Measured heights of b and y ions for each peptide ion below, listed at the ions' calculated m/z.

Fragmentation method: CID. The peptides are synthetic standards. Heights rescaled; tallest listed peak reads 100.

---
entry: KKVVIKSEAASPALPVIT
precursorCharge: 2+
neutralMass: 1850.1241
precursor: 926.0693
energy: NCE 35
peaks:
  866.54: 100  # b17++
  1422.87: 51  # b14+
  810.00: 40  # b16++
  711.94: 22  # b14++
  1141.69: 21  # b11+
  429.27: 19  # y4+
  1054.66: 14  # b10+
  710.44: 13  # y7+
  868.51: 8  # y9+
  797.48: 7  # y8+
  1309.78: 6  # b13+
  760.46: 5  # b15++
  568.42: 4  # b5+
  696.51: 4  # b6+
  912.59: 4  # b8+
  983.62: 4  # b9+
  542.35: 3  # y5+
  862.02: 3  # y17++
  655.40: 2  # b13++
  1155.63: 2  # y12+
  1283.72: 2  # y13+
  1396.80: 2  # y14+
  455.33: 1  # b4+
  1238.75: 1  # b12+
  1495.87: 1  # y15+

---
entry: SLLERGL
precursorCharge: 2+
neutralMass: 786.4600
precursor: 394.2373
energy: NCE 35
peaks:
  587.35: 100  # y5+
  201.12: 43  # b2+
  474.27: 22  # y4+
  314.21: 12  # b3+
  294.18: 11  # y5++
  350.72: 5  # y6++
  345.22: 3  # y3+
  443.25: 2  # b4+
  599.35: 2  # b5+

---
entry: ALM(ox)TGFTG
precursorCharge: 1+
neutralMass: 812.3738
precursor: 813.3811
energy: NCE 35
peaks:
  637.30: 100  # b6+
  738.35: 93  # b7+
  629.26: 25  # y6+
  482.22: 20  # y5+
  490.23: 19  # b5+
  433.21: 7  # b4+
  332.16: 3  # b3+

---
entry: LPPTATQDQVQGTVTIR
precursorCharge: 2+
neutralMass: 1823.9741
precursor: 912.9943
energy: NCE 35
peaks:
  856.45: 100  # y16++
  807.93: 26  # y15++
  1614.84: 25  # y15+
  774.45: 19  # y7+
  1345.71: 18  # y12+
  646.39: 17  # y6+
  1001.57: 16  # y9+
  1116.60: 16  # y10+
  1244.66: 10  # y11+
  824.41: 9  # b8+
  873.52: 9  # y8+
  1051.54: 9  # b10+
  389.25: 7  # y3+
  1179.60: 7  # b11+
  1416.74: 6  # y13+
  709.39: 5  # b7+
  480.28: 4  # b5+
  488.32: 4  # y4+
  952.47: 4  # b9+
  1436.74: 4  # b14+
  589.37: 3  # y5+
  1650.87: 3  # b16+
  581.33: 2  # b6+
  1337.67: 2  # b13+
  1517.79: 2  # y14+
  1236.62: 1  # b12+

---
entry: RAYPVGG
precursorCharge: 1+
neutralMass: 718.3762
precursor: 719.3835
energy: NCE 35
peaks:
  329.18: 100  # y4+
  492.25: 76  # y5+
  644.35: 75  # b6+
  391.21: 53  # b3+
  587.33: 32  # b5+
  488.26: 15  # b4+
  228.15: 11  # b2+
  563.28: 7  # y6+
  232.13: 4  # y3+

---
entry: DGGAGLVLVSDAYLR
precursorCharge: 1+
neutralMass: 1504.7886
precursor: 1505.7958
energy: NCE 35
peaks:
  1390.77: 100  # y14+
  522.30: 14  # y4+
  1333.75: 3  # y13+
  1205.69: 2  # y11+
  936.51: 1  # y8+

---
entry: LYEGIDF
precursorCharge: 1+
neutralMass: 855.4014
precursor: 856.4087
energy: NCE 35
peaks:
  691.33: 100  # b6+
  576.30: 99  # b5+
  580.26: 60  # y5+
  463.22: 30  # b4+
  743.32: 29  # y6+
  406.20: 16  # b3+
  451.22: 10  # y4+
  277.15: 9  # b2+
  394.20: 9  # y3+
  281.11: 7  # y2+

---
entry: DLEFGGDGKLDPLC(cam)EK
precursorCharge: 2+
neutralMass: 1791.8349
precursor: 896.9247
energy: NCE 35
peaks:
  646.32: 100  # y5+
  1147.53: 88  # b11+
  718.35: 22  # y13++
  1059.55: 20  # y9+
  839.41: 18  # y15++
  782.87: 10  # y14++
  1032.50: 10  # b10+
  874.43: 9  # y7+
  1288.62: 8  # y12+
  436.19: 7  # y3+
  761.35: 7  # y6+
  734.30: 5  # b7+
  1357.66: 5  # b13+
  644.81: 4  # y12++
  791.32: 4  # b8+
  919.42: 4  # b9+
  1231.60: 4  # y11+
  1435.69: 4  # y13+
  358.16: 3  # b3+
  1174.58: 3  # y10+
  1517.69: 3  # b14+
  505.23: 2  # b4+
  549.27: 2  # y4+
  562.25: 2  # b5+
  1002.53: 2  # y8+
  1646.74: 2  # b15+
  619.27: 1  # b6+
  823.87: 1  # b15++

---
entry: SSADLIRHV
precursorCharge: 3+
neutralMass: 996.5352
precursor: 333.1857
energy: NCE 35
peaks:
  412.24: 100  # y7++
  455.76: 23  # y8++
  175.07: 10  # b2+
  319.21: 10  # y5++
  376.72: 6  # y6++
  440.74: 3  # b8++
  411.25: 2  # y3+
  255.15: 1  # y2+
  361.14: 1  # b4+

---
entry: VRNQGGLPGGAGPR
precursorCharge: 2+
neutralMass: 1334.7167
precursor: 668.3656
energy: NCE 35
peaks:
  611.33: 100  # y7+
  725.41: 57  # b7+
  1080.55: 52  # y12+
  838.45: 47  # y10+
  612.32: 28  # b6+
  1064.56: 25  # b12+
  1007.54: 24  # b11+
  781.43: 17  # y9+
  966.51: 16  # y11+
  724.41: 11  # y8+
  256.18: 9  # b2+
  936.50: 8  # b10+
  879.48: 7  # b9+
  370.22: 6  # b3+
  457.25: 6  # y5+
  498.28: 6  # b4+
  514.27: 6  # y6+
  1161.61: 6  # b13+
  618.83: 5  # y13++
  329.19: 4  # y3+
  555.30: 4  # b5+
  400.23: 3  # y4+
  532.78: 3  # b12++
  581.31: 3  # b13++
  822.46: 3  # b8+
  272.17: 2  # y2+
  440.24: 2  # b9++
  504.27: 1  # b11++
  540.78: 1  # y12++

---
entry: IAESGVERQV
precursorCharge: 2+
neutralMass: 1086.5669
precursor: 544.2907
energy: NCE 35
peaks:
  485.75: 100  # b9++
  774.41: 75  # y7+
  402.25: 68  # y3+
  903.45: 60  # y8+
  687.38: 57  # y6+
  531.29: 54  # y4+
  842.44: 32  # b8+
  452.23: 29  # y8++
  630.36: 28  # y5+
  185.13: 24  # b2+
  401.20: 22  # b4+
  314.17: 19  # b3+
  557.29: 15  # b6+
  686.34: 14  # b7+
  487.75: 12  # y9++
  970.50: 12  # b9+
  974.49: 12  # y9+
  458.22: 10  # b5+
  246.14: 8  # y2+
  421.72: 7  # b8++
  344.19: 3  # y6++
  387.71: 2  # y7++